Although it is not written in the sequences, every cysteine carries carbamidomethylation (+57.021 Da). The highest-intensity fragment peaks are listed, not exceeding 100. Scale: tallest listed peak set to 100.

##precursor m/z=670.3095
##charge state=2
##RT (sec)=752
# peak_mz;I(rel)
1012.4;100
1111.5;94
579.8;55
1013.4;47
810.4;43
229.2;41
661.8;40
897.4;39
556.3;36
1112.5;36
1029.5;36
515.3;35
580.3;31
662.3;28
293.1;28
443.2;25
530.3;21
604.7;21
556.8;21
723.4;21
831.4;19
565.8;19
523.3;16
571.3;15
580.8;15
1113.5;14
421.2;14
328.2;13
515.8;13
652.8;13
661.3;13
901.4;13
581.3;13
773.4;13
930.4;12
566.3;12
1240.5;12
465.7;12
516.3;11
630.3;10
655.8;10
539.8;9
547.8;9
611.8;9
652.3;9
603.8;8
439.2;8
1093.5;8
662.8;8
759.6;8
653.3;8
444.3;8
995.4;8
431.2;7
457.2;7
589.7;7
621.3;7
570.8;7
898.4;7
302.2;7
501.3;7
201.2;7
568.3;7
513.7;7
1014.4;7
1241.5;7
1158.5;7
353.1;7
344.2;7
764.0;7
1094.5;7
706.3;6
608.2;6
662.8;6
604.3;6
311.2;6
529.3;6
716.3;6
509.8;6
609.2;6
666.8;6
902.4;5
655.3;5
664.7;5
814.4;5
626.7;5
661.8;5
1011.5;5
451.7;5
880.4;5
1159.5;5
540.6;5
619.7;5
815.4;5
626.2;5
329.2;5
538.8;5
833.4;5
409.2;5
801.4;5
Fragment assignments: 201.2 a2, 229.2 b2, 293.1 y2-H2O, 311.2 y2, 328.2 b3, 421.2 y3-H2O, 439.2 y3, 443.2 b4, 444.3 b4 13C, 515.3 b9 2+, 530.3 b5, 556.3 y9 2+, 579.8 b10 2+, 611.8 y10-H2O 2+, 661.3 precursor-H2O 2+, 706.3 y5-NH3, 723.4 y5, 773.4 b7, 810.4 y6, 880.4 y7-NH3, 897.4 y7, 898.4 y7 13C, 901.4 b8, 902.4 b8 13C, 995.4 y8-NH3, 1011.5 b9-H2O, 1012.4 y8, 1013.4 y8 13C, 1029.5 b9, 1093.5 y9-H2O, 1111.5 y9, 1112.5 y9 13C, 1158.5 b10, 1159.5 b10 13C, 1240.5 y10, 1241.5 y10 13C
Assignment: VEVDSSRQQEY
P(correct): 99%
PTMs: none | Calculated monoisotopic mass: 1338.6052 Da | Cleavages seen: 10 of 10 | Observed mass: 1338.604 Da | Stretches of unproven order: none

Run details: The biological material was derived from Homo sapiens. Retina homogenised, reduced/alkylated, in-solution digestion with trypsin, chymotrypsin or LysC+AspN; Evosep One C18 (30 samples/day), timsTOF Pro 2, positive mode dda-PASEF. Recorded for this sample: material: neural retina; clinical group: healthy (no visual impairment). Digested with chymotrypsin. Data were collected on timsTOF Pro 2. Fragment tolerance: 0.5 m/z.